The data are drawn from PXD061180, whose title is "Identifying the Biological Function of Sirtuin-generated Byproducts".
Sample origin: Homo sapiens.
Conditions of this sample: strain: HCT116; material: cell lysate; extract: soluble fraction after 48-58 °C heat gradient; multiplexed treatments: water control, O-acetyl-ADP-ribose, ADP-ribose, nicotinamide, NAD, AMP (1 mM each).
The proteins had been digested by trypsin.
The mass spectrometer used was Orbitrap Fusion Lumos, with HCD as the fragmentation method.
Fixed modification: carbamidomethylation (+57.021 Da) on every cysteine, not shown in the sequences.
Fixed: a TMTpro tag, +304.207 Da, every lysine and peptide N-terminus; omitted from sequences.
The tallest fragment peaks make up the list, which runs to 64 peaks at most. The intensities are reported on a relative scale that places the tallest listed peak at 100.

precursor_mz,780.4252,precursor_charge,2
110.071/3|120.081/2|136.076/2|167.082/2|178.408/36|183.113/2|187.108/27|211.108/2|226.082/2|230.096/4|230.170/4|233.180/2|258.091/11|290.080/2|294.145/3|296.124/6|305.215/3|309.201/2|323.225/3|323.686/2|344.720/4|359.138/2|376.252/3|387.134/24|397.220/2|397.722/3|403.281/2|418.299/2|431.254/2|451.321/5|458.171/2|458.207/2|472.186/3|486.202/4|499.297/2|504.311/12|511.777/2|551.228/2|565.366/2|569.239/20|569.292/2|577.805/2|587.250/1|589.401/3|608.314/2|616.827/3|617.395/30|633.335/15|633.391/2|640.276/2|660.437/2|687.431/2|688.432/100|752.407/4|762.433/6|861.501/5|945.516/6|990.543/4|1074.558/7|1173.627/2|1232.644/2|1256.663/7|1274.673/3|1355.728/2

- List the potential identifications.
  1. AGAIAPCEVTVPA, probability 0.99

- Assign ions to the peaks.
  187.108: y2
230.096: int(PC-CO)
258.091: int(PC)
290.080: int(CE)
305.215: tag ion
376.252: b1
387.134: int(PCE)
458.171: int(APCE)
486.202: int(PCEV)
504.311: b3
587.250: int(PCEVT)
589.401: a4
617.395: b4
660.437: a5
688.432: b5
945.516: b7
1074.558: b8
1173.627: b9
1256.663: b10-H2O
1274.673: b10
1355.728: b11-H2O

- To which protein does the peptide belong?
  Putative ribosomal protein uL10-like (RPLP0P6, Q8NHW5), residues 113 to 125 (shared; other genes: 1).